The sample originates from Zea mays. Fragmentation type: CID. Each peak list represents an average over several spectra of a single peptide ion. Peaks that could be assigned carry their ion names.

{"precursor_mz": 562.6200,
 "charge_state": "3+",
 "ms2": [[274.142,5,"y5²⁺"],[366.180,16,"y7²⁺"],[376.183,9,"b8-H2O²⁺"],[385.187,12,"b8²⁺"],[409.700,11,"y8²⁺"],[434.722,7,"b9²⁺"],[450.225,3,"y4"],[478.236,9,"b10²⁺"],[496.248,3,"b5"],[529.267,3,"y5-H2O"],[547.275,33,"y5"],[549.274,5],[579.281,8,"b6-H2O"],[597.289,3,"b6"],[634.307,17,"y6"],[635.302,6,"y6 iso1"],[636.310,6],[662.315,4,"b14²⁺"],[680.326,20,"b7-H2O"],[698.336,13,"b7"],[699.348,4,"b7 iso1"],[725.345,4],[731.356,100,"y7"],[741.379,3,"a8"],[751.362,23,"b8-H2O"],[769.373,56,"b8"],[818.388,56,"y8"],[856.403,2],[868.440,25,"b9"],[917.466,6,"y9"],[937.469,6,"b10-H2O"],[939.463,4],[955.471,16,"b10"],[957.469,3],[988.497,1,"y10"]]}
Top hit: LHSASTTAVSPSPSTSR
Match confidence: 99%
Modified residues: none; Theoretical neutral mass: 1684.8380 Da; Intensity explained: 95%; Bond coverage: 10 of 16